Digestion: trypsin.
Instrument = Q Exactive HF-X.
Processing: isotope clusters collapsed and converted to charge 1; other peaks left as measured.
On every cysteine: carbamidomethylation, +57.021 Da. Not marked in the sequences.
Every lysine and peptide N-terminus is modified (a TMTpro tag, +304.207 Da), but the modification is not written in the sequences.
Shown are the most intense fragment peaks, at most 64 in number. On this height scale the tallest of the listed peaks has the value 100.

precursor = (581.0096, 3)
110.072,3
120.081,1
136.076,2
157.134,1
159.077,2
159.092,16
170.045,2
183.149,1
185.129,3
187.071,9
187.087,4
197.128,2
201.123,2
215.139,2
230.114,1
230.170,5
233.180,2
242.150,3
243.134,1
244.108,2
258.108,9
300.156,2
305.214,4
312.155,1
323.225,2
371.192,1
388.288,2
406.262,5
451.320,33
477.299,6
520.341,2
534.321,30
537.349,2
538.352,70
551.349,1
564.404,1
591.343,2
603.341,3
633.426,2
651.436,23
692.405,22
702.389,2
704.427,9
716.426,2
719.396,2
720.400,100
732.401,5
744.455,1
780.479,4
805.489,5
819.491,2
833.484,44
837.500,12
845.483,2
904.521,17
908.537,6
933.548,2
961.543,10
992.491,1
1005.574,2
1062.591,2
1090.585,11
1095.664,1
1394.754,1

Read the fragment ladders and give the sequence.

Given a precursor m/z of 581.0096 and a charge of 3+, the neutral mass equals 1740.007 Da.

Reading from the C-terminal end, the y series starts at water plus a proton (19.018):
y1 451.320: +432.302 = K(+304.21)
y2 538.352: +87.032 = S
y3 651.436: +113.084 = L/I
y4 780.479: +129.043 = E
y5 837.500: +57.021 = G
y6 908.537: +71.037 = A
Intact peptide (MH+) less the final y ion: 832.48 = an unread stretch

For the b series, read from the N-terminus and start from a proton (1.007):
b1 406.262: +405.255 = T with the terminal +304.21
b2 477.299: +71.037 = A
b3 534.321: +57.022 = G
b4 720.400: +186.079 = W
b5 833.484: +113.084 = L/I
b6 904.521: +71.037 = A
b7 961.543: +57.022 = G
b8 1090.585: +129.042 = E
The whole peptide (MH+ - H2O) lies 632.42 above the last b ion, matching an unread stretch

Matched peptide: TAGWLAGELSK. Calculated mass: 1740.007 Da. Note that the steps do not separate L from I.

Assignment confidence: confident
Fragment matches:
  451.320 y1
  538.352 y2
  651.436 y3
  780.479 y4
  837.500 y5
  908.537 y6
  406.262 b1
  477.299 b2
  534.321 b3
  720.400 b4
  833.484 b5
  904.521 b6
  961.543 b7
  1090.585 b8
  520.341 y2-H2O
  633.426 y3-H2O
  819.491 y5-H2O
  702.389 b4-H2O
  692.405 a4
  805.489 a5
  933.548 a7
  1062.591 a8
  157.134 int. LA-CO
  159.077 int. GE-CO
  185.129 int. LA
  187.071 int. GE
  201.123 int. LS
  215.139 int. EL-CO
  242.150 int. LAG
  243.134 int. EL
  244.108 int. GW
  258.108 int. AGE
  300.156 int. GEL
  371.192 int. LAGE
  159.092 immonium W
  305.214 tag ion